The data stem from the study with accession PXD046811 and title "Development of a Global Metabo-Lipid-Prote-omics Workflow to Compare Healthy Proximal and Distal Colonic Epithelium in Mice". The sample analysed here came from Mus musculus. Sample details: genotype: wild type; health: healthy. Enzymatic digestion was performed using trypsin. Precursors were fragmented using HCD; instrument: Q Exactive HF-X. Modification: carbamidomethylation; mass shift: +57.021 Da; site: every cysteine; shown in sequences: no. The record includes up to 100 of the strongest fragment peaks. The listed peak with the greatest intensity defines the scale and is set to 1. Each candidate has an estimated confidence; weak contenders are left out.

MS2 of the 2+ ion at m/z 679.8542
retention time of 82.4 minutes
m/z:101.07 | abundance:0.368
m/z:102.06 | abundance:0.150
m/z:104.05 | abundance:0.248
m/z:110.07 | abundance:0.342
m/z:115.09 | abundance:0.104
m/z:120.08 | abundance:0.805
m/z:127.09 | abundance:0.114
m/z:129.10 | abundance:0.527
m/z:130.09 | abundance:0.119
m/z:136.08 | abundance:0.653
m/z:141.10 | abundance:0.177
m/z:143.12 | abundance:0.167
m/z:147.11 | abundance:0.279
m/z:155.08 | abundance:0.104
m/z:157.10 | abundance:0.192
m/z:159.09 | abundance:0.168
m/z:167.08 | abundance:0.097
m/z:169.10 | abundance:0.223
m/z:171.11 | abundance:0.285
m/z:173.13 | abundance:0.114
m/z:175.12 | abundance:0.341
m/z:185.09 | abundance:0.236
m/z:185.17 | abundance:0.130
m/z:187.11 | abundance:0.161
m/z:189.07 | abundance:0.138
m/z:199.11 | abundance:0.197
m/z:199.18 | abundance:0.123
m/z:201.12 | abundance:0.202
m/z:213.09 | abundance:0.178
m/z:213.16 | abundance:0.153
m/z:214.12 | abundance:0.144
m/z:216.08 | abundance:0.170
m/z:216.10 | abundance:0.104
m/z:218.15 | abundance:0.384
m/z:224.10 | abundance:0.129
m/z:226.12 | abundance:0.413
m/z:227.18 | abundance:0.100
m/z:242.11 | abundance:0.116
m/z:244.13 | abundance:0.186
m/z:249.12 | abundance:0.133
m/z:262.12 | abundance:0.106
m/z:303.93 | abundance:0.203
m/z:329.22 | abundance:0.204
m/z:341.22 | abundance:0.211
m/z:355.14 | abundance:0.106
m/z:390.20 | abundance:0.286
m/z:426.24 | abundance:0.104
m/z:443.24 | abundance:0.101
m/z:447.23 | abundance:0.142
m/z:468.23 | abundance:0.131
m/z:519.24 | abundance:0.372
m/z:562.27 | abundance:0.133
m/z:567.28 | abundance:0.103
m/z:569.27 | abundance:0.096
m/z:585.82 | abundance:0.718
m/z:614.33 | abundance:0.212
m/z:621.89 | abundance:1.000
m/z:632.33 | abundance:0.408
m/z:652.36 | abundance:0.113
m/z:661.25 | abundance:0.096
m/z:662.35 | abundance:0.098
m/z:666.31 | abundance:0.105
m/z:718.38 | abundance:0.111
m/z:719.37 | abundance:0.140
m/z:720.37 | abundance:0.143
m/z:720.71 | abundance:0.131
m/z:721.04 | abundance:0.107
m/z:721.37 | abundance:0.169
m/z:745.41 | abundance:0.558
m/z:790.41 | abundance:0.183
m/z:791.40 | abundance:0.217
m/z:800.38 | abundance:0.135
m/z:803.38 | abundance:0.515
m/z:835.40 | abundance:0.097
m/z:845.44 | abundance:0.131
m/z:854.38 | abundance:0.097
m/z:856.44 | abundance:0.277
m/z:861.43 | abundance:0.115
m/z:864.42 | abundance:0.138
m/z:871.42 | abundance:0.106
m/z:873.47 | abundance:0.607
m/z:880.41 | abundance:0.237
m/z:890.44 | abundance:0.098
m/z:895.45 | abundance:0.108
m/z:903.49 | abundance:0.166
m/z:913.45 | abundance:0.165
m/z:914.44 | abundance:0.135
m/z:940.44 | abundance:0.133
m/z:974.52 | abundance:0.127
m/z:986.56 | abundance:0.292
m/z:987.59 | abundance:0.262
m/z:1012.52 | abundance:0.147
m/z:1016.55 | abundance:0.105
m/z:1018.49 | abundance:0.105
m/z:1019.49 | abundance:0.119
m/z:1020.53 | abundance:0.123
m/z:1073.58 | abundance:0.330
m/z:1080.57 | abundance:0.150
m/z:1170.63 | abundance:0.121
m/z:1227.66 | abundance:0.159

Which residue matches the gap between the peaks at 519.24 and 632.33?
The spacing comes out at 113.09. That corresponds to leucine or isoleucine (L/I), residue mass 113.08.

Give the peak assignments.
| m/z | ion |
|---|---|
| 147.11 | y1+ |
| 218.15 | y2+ |
| 390.20 | y4+ |
| 519.24 | y5+ |
| 632.33 | y6+ |
| 745.41 | y7+ |
| 873.47 | y8+ |
| 986.56 | y9+ |
| 1073.58 | y10+ |
| 1170.63 | y11+ |
| 585.82 | y11++ |
| 1227.66 | y12+ |
| 614.33 | y12++ |
| 189.07 | b2+ |
| 129.10 | y1-H2O+ |
| 130.09 | y1-NH3+ |
| 201.12 | y2-NH3+ |
| 856.44 | y8-NH3+ |
| 355.14 | b4-H2O+ |
| 468.23 | b5-H2O+ |
| 224.10 | internal GPS-H2O |
| 242.11 | internal GPS |
| 426.24 | internal PSLQ |
| 101.07 | imm Q |
| 102.06 | imm E |
| 104.05 | imm M |

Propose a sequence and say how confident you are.
#1 MGPSLQLIEGDAK (near certain)
Further peaks fit a co-eluting peptide: YQGHVGASLVVGGVDLNGPQLYEVHPHGSYSR, 5+, precursor 679.34. Ions: y1+ 175.12, y5+ 569.27, y7+ 803.38, b9+ 913.45, y8+ 940.44, b10+ 1012.52